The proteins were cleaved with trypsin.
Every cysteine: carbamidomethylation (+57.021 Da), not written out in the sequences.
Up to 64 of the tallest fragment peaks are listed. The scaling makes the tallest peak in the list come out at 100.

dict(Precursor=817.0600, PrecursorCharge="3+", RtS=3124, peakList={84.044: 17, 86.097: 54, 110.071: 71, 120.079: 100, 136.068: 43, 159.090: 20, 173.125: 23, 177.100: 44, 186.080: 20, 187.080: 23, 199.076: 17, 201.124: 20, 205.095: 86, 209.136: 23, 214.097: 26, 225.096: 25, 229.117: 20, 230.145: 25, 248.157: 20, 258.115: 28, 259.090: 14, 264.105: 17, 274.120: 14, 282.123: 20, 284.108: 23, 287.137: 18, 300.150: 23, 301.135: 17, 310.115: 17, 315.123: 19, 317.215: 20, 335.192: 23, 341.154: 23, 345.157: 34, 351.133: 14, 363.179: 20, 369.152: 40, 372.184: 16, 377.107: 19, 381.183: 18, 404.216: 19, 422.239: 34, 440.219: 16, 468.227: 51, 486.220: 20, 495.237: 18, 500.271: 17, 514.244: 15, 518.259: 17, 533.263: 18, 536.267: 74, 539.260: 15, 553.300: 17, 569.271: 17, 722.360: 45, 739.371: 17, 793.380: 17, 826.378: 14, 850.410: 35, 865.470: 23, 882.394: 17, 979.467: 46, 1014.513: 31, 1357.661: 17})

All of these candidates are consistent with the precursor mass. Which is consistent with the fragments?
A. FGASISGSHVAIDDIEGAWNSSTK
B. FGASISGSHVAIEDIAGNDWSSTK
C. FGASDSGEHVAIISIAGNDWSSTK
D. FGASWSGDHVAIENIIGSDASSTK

A, i.e. FGASISGSHVAIDDIEGAWNSSTK. A count of matched b and y ions gives 12 for A, 6 for B, 6 for C and 7 for D.

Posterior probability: 0.99
Interpreted peaks: y2+ = 248.16; y3+ = 335.19; y4+ = 422.24; y5+ = 536.27; y6+ = 722.36; y7+ = 793.38; y8+ = 850.41; y9+ = 979.47; b2+ = 205.10; b4+ = 363.18; b11+ = 1014.51; b14+ = 1357.66; y2-H2O+ = 230.15; y3-H2O++ = 159.09; y4-H2O+ = 404.22; y5-H2O+ = 518.26; b2-H2O+ = 187.08; b3-H2O+ = 258.12; b4-H2O+ = 345.16; b9-H2O+ = 826.38; a2+ = 177.10; int(SI) = 201.12; int(SH) = 225.10; int(ID) = 229.12; int(GSH) = 282.12; int(WN) = 301.14; int(SGSH) = 369.15; imm(E-H2O) = 84.04; imm(L/I) = 86.10; imm(H) = 110.07; imm(F) = 120.08